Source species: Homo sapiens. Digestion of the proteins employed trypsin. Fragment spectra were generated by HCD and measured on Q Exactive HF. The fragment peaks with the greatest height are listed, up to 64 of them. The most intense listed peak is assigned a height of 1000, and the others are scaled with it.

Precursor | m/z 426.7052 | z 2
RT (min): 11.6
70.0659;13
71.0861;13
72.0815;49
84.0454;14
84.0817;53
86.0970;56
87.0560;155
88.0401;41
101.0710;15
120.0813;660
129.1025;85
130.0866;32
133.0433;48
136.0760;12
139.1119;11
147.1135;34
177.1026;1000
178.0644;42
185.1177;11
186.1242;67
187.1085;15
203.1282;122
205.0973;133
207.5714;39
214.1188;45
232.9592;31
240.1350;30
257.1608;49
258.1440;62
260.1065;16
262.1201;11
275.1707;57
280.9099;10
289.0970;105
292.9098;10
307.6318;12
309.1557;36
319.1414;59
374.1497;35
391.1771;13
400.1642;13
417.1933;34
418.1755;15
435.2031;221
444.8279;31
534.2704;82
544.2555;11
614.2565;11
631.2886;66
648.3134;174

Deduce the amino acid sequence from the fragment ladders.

The precursor appears at m/z 426.7052 with charge 2+; its neutral mass is 851.396 Da.

y ladder from the C-terminus, baseline water + proton = 19.018:
y1 147.1135: +128.0957 = K
y2 275.1707: +128.0572 = Q
y3 435.2031: +160.0324 = C(+57.02)
y4 534.2704: +99.0673 = V
y5 648.3134: +114.0430 = N
Interval from the last y ion to the full peptide (MH+): 204.09 = possibly F + G

b series, read from the N-terminus, beginning at a proton (1.007):
b2 205.0973: +204.0900 = possibly F + G
b3 319.1414: +114.0441 = N

From these steps alone: (204.0900 Da)NVC(cam)QK.

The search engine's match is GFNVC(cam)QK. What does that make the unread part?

Gap 204.0900 -> GF (204.090)
Peptide mass: 851.396 Da (calculated).

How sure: 99%
Peaks accounted for:
72.0815 Imm-V
84.0454 Imm-Q-NH3
84.0817 Imm-K-NH3
87.0560 Imm-N
101.0710 Imm-Q
120.0813 Imm-F
129.1025 y1-H2O
130.0866 y1-NH3
133.0433 Imm-C(cam)
147.1135 y1
177.1026 a2
186.1242 int(NV-CO)
205.0973 b2
214.1188 int(NV)
257.1608 y2-H2O
258.1440 y2-NH3
260.1065 int(VC(cam))
262.1201 int(FN)
275.1707 y2
289.0970 int(C(cam)Q)
319.1414 b3
374.1497 int(NVC(cam))
417.1933 y3-H2O
418.1755 y3-NH3
435.2031 y3
534.2704 y4
631.2886 y5-NH3
648.3134 y5